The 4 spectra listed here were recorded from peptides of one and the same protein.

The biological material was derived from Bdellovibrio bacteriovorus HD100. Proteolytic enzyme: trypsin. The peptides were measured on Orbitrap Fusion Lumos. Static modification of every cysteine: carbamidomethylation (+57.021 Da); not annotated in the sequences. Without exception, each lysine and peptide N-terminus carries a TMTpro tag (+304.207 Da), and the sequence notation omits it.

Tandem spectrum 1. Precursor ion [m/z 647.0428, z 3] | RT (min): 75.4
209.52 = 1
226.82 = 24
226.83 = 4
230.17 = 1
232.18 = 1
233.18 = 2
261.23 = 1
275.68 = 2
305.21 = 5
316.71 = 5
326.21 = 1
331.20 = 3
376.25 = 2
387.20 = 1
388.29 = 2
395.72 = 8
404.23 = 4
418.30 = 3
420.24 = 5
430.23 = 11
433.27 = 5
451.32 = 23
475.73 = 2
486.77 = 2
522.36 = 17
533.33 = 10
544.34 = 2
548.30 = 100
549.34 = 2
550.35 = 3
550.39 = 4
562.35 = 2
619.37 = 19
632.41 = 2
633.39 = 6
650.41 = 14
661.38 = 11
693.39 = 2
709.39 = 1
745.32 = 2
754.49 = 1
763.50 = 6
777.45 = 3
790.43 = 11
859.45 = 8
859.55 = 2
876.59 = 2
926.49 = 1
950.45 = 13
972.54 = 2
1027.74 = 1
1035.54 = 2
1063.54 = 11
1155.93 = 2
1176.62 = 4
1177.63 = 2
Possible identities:
  DLQECLLIQAK (99%)
Ions assigned: cleaved tag = 305.21, CLL internal = 387.20, b1 = 420.24, y1 = 451.32, y2 = 522.36, b2 = 533.33, y3-H2O = 632.41, a3 = 633.39, y3 = 650.41, b3 = 661.38, y4 = 763.50, b4 = 790.43, y5 = 876.59, b5 = 950.45, a6 = 1035.54, b6 = 1063.54, b7 = 1176.62

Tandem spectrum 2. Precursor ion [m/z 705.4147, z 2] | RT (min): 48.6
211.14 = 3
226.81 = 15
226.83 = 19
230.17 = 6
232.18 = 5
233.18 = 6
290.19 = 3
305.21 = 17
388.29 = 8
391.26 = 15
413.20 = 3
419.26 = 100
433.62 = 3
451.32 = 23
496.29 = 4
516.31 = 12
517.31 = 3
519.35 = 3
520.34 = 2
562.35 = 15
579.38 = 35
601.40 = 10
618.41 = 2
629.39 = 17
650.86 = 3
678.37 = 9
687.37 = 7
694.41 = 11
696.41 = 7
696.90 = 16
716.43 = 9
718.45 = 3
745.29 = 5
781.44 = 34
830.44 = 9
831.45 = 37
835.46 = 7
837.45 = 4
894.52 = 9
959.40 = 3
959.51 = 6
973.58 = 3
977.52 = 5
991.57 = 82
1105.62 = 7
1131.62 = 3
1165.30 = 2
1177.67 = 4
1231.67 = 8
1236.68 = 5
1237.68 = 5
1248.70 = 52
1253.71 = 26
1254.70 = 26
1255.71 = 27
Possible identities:
  NPLSDQK (99%)
Ions assigned: PL internal = 211.14, cleaved tag = 305.21, a1 = 391.26, PLSD internal = 413.20, b1 = 419.26, y1 = 451.32, y6++ = 496.29, b2 = 516.31, y2-NH3 = 562.35, y2 = 579.38, a3 = 601.40, b3 = 629.39, y3 = 694.41, parent-H2O++ = 696.41, parent-NH3++ = 696.90, b4 = 716.43, y4 = 781.44, b5 = 831.45, y5 = 894.52, b6 = 959.51, y6 = 991.57

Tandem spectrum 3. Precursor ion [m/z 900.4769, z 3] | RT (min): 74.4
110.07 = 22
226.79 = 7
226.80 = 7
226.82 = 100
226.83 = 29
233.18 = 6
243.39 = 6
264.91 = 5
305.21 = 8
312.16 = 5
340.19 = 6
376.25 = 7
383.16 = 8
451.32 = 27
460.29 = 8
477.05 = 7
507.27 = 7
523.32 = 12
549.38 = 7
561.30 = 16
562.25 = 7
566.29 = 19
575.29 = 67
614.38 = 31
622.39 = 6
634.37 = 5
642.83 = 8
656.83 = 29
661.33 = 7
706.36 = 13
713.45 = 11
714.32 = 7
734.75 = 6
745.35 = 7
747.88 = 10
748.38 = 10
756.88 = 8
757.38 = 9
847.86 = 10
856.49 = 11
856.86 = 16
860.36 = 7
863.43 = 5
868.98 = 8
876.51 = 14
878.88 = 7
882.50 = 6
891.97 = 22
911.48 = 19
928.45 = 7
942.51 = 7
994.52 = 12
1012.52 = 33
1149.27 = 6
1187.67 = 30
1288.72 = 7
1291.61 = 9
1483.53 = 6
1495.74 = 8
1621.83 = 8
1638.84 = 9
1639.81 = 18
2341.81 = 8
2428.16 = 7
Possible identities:
  AFVSSDTHYVTPDVYVYK (99%)
Ions assigned: H immonium = 110.07, cleaved tag = 305.21, PDV internal = 312.16, b1 = 376.25, y1 = 451.32, b2 = 523.32, b8-H2O++ = 566.29, b8++ = 575.29, y2 = 614.38, b3 = 622.39, b9++ = 656.83, b10++ = 706.36, y3 = 713.45, b11-H2O++ = 747.88, b11-H2O++ isotope = 748.38, b11++ = 756.88, b11++ isotope = 757.38, y4 = 876.51, b6 = 911.48, b7-H2O = 994.52, b7 = 1012.52, y7 = 1187.67, y8 = 1288.72

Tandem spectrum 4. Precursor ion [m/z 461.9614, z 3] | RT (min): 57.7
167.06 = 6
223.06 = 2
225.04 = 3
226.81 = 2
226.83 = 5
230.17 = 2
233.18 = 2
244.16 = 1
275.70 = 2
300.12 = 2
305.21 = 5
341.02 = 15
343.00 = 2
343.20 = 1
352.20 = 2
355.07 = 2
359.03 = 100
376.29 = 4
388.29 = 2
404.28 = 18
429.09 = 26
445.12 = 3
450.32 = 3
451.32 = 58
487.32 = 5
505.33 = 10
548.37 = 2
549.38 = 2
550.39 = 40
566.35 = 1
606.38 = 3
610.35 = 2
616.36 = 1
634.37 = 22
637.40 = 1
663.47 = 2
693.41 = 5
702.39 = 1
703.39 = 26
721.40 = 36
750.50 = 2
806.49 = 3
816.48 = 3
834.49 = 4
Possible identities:
  VTESIVK (99%)
Ions assigned: y2++ = 275.70, cleaved tag = 305.21, a1 = 376.29, b1 = 404.28, y1 = 451.32, b2-H2O = 487.32, b2 = 505.33, y2 = 550.39, a3 = 606.38, b3-H2O = 616.36, b3 = 634.37, y3 = 663.47, a4 = 693.41, b4-H2O = 703.39, b4 = 721.40, y4 = 750.50, a5 = 806.49, b5-H2O = 816.48, b5 = 834.49

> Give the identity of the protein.
RNA polymerase sigma-54 factor (rpoN, Q6MPK9).

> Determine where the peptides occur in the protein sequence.
DLQECLLIQAK (196-206), AFVSSDTHYVTPDVYVYK (262-279), VTESIVK (344-350), NPLSDQK (436-442).

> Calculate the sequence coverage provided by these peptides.
The covered part amounts to 43 of 478 residues (9%).